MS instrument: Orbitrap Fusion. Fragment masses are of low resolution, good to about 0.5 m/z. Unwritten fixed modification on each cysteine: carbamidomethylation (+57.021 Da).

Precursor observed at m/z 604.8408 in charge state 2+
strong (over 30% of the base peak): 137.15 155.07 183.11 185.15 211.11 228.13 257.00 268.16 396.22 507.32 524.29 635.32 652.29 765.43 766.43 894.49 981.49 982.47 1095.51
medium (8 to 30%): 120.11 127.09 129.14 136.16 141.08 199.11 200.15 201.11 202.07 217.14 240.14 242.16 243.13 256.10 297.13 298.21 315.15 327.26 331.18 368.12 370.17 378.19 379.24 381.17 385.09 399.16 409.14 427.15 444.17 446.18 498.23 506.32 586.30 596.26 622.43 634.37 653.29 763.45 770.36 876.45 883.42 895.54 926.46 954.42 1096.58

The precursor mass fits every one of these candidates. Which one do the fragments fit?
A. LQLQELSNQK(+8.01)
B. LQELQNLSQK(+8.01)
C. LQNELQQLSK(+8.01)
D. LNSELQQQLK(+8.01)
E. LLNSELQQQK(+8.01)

Select D (LNSELQQQLK(+8.01)). Matches among the b and y ions: 4 for A, 5 for B, 4 for C, 12 for D and 5 for E.

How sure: almost certain
Peak labels: y1 155.07, y2 268.16, y3 396.22, y4 524.29, y5 652.29, y6 765.43, y7 894.49, y8 981.49, y9 1095.51, b2 228.13, b3 315.15, b4 444.17, y1-H2O 137.15, y3-H2O 378.19, y3-NH3 379.24, y4-H2O 506.32, y5-H2O 634.37, y7-H2O 876.45, b2-NH3 211.11, b3-H2O 297.13, b4-NH3 427.15, a2 200.15, y5 isotope 653.29, y6 isotope 766.43, y7 isotope 895.54, y8 isotope 982.47, y9 isotope 1096.58